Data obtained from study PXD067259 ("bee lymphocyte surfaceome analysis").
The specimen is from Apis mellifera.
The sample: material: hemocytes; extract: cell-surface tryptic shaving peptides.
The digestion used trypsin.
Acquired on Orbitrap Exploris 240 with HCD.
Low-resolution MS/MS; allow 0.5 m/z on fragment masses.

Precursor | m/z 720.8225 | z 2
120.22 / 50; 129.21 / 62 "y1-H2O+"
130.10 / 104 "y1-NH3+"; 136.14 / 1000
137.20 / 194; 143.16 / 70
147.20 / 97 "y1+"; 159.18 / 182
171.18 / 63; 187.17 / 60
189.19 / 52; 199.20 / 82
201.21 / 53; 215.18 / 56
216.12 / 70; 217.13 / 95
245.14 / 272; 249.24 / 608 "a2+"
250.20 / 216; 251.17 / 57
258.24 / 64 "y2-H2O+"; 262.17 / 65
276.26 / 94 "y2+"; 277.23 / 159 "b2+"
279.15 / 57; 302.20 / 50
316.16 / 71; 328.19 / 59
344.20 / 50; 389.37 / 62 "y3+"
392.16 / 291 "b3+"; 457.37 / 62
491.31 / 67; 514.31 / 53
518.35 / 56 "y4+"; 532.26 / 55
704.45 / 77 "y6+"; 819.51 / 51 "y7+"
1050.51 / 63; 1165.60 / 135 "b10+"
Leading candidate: YLDTEDADEIEK
Certainty: 99%
Alternative assignments: none
Precursor error: +0.0 ppm | Bond coverage: 8 of 11 | Source protein: RNA helicase (552567, A0A7M7R9E4) | Position in protein: 461-472 | Measured neutral mass: 1439.630 Da | Stretches of unproven order: Y1-L2, T4-E5, A7-D8